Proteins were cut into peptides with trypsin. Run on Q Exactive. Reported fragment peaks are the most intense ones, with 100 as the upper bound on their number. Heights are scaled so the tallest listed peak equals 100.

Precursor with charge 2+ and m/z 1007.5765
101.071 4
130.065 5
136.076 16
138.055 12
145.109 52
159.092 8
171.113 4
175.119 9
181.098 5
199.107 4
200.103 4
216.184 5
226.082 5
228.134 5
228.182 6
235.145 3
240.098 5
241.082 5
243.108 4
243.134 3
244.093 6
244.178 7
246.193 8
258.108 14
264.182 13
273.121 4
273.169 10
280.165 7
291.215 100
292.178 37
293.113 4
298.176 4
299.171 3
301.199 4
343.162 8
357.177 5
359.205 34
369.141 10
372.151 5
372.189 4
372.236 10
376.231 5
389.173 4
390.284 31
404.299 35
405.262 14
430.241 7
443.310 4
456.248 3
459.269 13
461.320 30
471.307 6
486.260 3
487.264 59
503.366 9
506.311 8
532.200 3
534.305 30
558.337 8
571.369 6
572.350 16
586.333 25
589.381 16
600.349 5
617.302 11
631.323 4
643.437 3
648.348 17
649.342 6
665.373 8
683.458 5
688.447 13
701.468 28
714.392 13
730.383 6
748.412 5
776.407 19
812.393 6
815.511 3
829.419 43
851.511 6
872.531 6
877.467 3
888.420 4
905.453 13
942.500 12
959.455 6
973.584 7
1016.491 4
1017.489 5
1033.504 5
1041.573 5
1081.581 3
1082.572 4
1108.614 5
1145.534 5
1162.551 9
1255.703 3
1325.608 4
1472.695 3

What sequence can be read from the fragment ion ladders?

At charge 2+, a precursor m/z of 1007.5765 gives a neutral mass of 2013.138 Da.

y ladder, starting at 19.018 for water plus a proton, read from the C-terminus:
y1 291.215: +272.197 = K(+144.10)
y2 404.299: +113.084 = L/I
y3 503.366: +99.067 = V
y5 701.468: +198.102 = a gap consistent with P + T
y6 815.511: +114.043 = N
y7 872.531: +57.020 = G
y8 973.584: +101.053 = T
From the last y ion up to MH+: 1040.56 = a stretch that the mass alone does not identify

The b ions, taken from the N-terminus, build up from a proton (1.007):
b1 244.178: +243.171 = V with the terminal +144.10
b2 359.205: +115.027 = D
b3 487.264: +128.059 = Q
b4 586.333: +99.069 = V
b5 714.392: +128.059 = Q
b6 829.419: +115.027 = D
b7 942.500: +113.081 = L/I
b8 1041.573: +99.073 = V

Partial sequence: [iTRAQ4plex]-VDQVQDLVTGN<gap 198.102>VLK[iTRAQ4plex]. L stands for leucine or isoleucine, which have the same mass.

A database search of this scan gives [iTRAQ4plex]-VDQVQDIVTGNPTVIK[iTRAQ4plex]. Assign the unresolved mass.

The gap of 198.102 is PT, calculated 198.100.
Peptide mass: 2013.135 Da (calculated).

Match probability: 99%
Peak assignments: {"Imm-Q": 101.071, "cleaved tag": 145.109, "a1": 216.184, "b1": 244.178, "int. TGN": 273.121, "int. PTV-H2O": 280.165, "y1": 291.215, "int. PTV": 298.176, "int. DQV": 343.162, "int. QDI": 357.177, "b2": 359.205, "int. VTGN": 372.189, "y2": 404.299, "int. VQDI": 456.248, "a3": 459.269, "b3": 487.264, "y3": 503.366, "a4": 558.337, "b4": 586.333, "y5-H2O": 683.458, "y5": 701.468, "b5": 714.392, "b6-NH3": 812.393, "y6": 815.511, "b6": 829.419, "y7": 872.531, "b7": 942.500, "y8": 973.584, "b8": 1041.573}